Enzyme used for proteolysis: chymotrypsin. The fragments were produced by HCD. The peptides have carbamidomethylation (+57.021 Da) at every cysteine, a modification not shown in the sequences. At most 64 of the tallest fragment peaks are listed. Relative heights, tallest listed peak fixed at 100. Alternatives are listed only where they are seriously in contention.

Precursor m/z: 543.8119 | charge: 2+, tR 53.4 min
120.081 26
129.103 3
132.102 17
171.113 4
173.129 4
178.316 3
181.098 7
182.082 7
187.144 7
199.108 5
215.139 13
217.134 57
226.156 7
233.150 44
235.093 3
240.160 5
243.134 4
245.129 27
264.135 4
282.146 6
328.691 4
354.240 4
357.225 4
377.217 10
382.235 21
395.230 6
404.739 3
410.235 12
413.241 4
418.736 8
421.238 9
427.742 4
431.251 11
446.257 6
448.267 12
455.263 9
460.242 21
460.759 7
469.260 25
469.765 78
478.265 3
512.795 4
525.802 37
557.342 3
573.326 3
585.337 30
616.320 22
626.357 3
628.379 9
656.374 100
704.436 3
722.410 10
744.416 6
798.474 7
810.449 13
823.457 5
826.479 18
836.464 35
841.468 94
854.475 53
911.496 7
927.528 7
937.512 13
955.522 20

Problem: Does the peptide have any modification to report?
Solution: No, none.

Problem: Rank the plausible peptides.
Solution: SLRVEAPTTL
P(correct): 0.99
Next best: none close

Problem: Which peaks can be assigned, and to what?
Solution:
132.102 → y1
173.129 → a2
215.139 → y2-H2O
233.150 → y2
328.691 → b6 2+
357.225 → b3
377.217 → b7 2+
413.241 → y4-H2O
418.736 → b8-H2O 2+
427.742 → b8 2+
431.251 → y4
469.260 → b9-H2O 2+
478.265 → b9 2+
557.342 → a5
585.337 → b5
628.379 → a6
656.374 → b6
826.479 → a8
836.464 → b8-H2O
854.475 → b8
927.528 → a9
937.512 → b9-H2O
955.522 → b9

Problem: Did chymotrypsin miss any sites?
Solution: Yes: after L2 (1 in all).

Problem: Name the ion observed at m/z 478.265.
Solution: The ion observed at m/z 478.265 is b9 2+. It represents the first 9 residues (SLRVEAPTT), charge 2+.

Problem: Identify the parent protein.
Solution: Vitelline membrane outer layer protein 1 homolog (VMO1, Q7Z5L0), residues 124 to 133.

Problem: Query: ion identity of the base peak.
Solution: It is b6 at m/z 656.374: the first 6 residues (SLRVEA), charge 1+.